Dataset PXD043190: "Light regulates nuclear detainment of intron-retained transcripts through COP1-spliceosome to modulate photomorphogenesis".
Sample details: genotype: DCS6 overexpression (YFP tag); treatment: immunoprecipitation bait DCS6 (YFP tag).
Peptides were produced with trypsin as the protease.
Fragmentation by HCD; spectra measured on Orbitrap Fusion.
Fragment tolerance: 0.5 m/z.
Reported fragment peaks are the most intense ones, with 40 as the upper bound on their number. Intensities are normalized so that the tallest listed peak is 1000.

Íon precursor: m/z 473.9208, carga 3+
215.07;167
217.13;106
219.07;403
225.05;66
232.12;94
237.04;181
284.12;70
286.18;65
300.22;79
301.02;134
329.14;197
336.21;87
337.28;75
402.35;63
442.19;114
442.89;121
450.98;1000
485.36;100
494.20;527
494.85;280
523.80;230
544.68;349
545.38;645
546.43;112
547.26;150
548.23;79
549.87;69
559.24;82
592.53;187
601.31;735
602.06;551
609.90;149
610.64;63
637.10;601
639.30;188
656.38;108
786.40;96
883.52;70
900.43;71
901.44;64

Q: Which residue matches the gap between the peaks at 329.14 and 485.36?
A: Difference 156.22, in line with arginine (R) (residue mass 156.10).

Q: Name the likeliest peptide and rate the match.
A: FALTSPFGGGRPGR (prob. 99%)

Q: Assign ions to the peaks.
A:
215.07	y2-NH3
217.13	b4++
219.07	b2
232.12	y2
300.22	y6++
301.02	y9+++
329.14	y3
450.98	y9++
485.36	y4
494.20	y10++
544.68	y11++
592.53	y12-H2O++
601.31	y12++
637.10	y13++
639.30	y7-NH3
656.38	y7
786.40	y8-NH3
883.52	y9-NH3
900.43	y9

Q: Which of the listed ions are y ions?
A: y2, y3, y4, y6, y7, y9, y10, y11, y12 and y13.

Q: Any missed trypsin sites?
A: None present.

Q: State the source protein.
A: Small ribosomal subunit protein uS4z (RPS9B, Q9LXG1), residues 160 to 173.